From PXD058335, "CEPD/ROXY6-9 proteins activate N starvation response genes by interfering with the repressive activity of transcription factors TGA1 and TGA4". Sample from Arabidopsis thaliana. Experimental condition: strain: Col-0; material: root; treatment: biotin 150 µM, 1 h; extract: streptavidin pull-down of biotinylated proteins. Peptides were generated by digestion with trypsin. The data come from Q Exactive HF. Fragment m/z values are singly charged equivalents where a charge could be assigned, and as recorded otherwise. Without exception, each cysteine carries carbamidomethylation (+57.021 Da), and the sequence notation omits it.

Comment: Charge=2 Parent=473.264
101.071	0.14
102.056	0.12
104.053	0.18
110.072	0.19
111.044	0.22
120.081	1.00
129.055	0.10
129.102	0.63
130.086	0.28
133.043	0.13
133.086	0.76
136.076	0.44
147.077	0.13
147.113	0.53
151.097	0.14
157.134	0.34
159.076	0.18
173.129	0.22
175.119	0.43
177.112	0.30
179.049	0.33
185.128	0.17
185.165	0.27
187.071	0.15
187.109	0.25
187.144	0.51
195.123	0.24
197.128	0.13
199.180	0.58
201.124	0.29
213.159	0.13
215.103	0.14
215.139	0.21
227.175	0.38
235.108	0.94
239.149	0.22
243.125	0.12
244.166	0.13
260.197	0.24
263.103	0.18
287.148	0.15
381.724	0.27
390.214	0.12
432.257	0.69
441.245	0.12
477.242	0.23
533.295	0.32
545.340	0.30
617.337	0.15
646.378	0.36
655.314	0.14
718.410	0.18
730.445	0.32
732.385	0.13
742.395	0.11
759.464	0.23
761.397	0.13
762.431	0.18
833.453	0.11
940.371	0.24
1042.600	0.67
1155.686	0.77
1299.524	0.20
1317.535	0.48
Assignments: [(147.113, "y1"), (260.197, "y2"), (533.295, "y5"), (646.378, "y6"), (759.464, "y7"), (187.071, "b2"), (129.102, "y1-H2O"), (130.086, "y1-NH3"), (201.124, "y4-NH3^2"), (159.076, "a2")]
Candidate: ADLLDSAIK
How sure: likely
Close rivals: EGLIDTAVK, unlikely
Another sequence also explains some of the peaks.
Neutral mass: 944.513 Da